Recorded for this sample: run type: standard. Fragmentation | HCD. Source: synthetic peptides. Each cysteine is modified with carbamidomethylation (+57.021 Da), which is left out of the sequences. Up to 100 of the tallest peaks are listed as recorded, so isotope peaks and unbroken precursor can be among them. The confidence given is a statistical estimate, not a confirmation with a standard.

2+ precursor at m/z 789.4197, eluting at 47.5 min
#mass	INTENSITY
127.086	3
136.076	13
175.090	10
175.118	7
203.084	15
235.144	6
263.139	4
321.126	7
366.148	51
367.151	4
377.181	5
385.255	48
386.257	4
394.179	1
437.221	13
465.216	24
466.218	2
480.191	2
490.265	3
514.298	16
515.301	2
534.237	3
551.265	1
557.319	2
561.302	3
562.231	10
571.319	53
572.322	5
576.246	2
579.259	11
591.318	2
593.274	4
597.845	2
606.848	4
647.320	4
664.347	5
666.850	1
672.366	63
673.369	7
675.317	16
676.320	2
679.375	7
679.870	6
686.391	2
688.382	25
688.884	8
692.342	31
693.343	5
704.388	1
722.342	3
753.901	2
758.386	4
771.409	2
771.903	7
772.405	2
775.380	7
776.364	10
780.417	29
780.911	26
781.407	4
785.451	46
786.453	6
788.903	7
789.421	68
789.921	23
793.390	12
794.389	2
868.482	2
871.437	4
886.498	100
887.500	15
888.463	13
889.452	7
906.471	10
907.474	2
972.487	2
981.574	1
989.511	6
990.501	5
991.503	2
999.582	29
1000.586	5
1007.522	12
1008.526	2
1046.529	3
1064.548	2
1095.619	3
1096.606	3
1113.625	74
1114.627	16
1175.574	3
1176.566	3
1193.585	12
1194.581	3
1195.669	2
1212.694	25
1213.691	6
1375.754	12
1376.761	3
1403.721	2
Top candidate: AMYVNLTLTGEPIR
Confidence: confident, 99%
Competing matches: none found
Modifications: none | Elemental formula: C70H116N18O21S | Precursor neutral mass: 1576.825 Da
Fragment ions:
886.498,y(8)+
1113.625,y(10)+
789.421,p++
672.366,y(6)+
571.319,y(5)+
366.148,b(3)+
385.255,y(3)+
785.451,y(7)+
692.342,b(6)+
999.582,y(9)+
780.417,p-H2O++
1212.694,y(11)+
688.382,y(12)++
465.216,b(4)+
789.921,p++ isotope
514.298,y(4)+
1114.627,y(10)+ isotope
675.317,b(6)-NH3+
887.500,y(8)+ isotope
203.084,b(2)+
136.076,Y immonium
888.463,b(8)-H2O+
437.221,a(4)+
793.390,b(7)+
1193.585,b(11)+
1375.754,y(12)+
1007.522,b(9)+
579.259,b(5)+
906.471,b(8)+
175.090,a(2)+
562.231,b(5)-NH3+
776.364,b(7)-NH3+
688.884,y(12)++ isotope
775.380,b(7)-H2O+
175.118,y(1)+
673.369,y(6)+ isotope
679.375,y(12)-H2O++
889.452,b(8)-NH3+
786.453,y(7)+ isotope
989.511,b(9)-H2O+
1213.691,y(11)+ isotope
235.144,int(YV-CO)
572.322,y(5)+ isotope
664.347,a(6)+
693.343,b(6)+ isotope
1000.586,y(9)+ isotope
377.181,int(YVN)
990.501,b(9)-NH3+
606.848,y(11)++
367.151,b(3)+ isotope
263.139,int(YV)
386.257,y(3)+ isotope
1046.529,b(10)-H2O+
1376.761,y(12)+ isotope
1096.606,y(10)-NH3+
1194.581,b(11)+ isotope
1175.574,b(11)-H2O+
490.265,int(YVNL)
1095.619,y(10)-H2O+
868.482,y(8)-H2O+
466.218,b(4)+ isotope
1064.548,b(10)+
676.320,b(6)-NH3+ isotope
1008.526,b(9)+ isotope
1403.721,b(13)+
753.901,y(13)++
991.503,b(9)-NH3+ isotope
597.845,y(11)-H2O++
557.319,y(10)++
794.389,b(7)+ isotope
1195.669,y(11)-NH3+
515.301,y(4)+ isotope
907.474,b(8)+ isotope
981.574,y(9)-H2O+
551.265,a(5)+
394.179,int(MYV)